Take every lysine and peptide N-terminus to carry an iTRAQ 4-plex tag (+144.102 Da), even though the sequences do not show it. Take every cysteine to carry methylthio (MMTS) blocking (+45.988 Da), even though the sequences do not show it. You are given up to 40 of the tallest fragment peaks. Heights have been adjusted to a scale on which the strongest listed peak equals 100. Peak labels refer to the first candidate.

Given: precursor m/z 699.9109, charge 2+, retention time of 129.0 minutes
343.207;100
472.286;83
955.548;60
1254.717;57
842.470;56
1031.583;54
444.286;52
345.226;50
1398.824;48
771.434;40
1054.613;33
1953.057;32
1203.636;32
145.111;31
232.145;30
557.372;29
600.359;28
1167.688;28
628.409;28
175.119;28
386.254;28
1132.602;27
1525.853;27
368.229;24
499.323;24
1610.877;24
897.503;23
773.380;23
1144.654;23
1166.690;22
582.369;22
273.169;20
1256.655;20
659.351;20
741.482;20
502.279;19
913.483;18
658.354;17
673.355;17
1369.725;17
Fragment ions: y(1) +R at 175.119 | y(4) +SPL at 472.286 | y(6) +AD at 658.354 | y(7) +L at 771.434 | y(8) +A at 842.470 | y(9) +L at 955.548 | y(10) +V at 1054.613 | y(11) +L at 1167.688 | b(1) +S at 232.145 | b(2) +L at 345.226 | b(3) +V at 444.286 | b(4) +L at 557.372 | b(5) +A at 628.409 | y(3)-NH3 at 368.229
Rank 1: SLVLALADSPLR
Confidence: 0.99
Formula: C60[13C]3H111N16[15N]O18
Calculated monoisotopic mass: 1397.8364 Da
Error: -20.8 ppm
Species: Acidithiobacillus ferrooxidans
Observed mass: 1397.807 Da

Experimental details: The sample derives from Acidithiobacillus ferrooxidans ATCC 53993. The sample: strain: ATCC 53993; material: cells; itraq mix: control (114), adapted to 100 mM CdSO4 (115), 60 min shock in 75 mM CdSO4 (116). Protease used: trypsin. Which instrument? TripleTOF 5600.